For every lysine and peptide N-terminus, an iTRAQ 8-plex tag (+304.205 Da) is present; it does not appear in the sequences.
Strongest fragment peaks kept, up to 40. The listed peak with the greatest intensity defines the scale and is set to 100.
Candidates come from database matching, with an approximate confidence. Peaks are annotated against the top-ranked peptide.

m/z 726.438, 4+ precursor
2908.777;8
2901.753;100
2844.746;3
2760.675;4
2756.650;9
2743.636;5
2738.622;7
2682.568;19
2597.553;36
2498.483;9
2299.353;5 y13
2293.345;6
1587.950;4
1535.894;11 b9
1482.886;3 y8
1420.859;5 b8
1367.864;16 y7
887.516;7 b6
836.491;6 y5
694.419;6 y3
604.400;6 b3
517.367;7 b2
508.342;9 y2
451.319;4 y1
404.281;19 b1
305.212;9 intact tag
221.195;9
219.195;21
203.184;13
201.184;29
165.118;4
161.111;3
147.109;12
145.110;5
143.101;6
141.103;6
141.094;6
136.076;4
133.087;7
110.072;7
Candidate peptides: {"VLSPADKTN[Deamidated]VKAAWGK": "99%"}
Mods: deamidation on N9 | Elemental formula: C104[13C]28H220N32[15N]4O35 | Backbone bonds with an ion: 10 of 15 | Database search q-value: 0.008 | From protein: Hemoglobin subunit alpha (HBA1, P69905) | Position in protein: 2-17 | Neutral mass: 2901.723 Da

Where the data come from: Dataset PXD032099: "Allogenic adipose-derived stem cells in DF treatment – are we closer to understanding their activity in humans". The material is from Homo sapiens. Sample details: material: wound scraping; clinical group: neuropathic diabetic foot ulcer. Peptides were generated by digestion with trypsin. Measured on Q Exactive. Charge deconvolution was applied to those fragments whose charge was readable.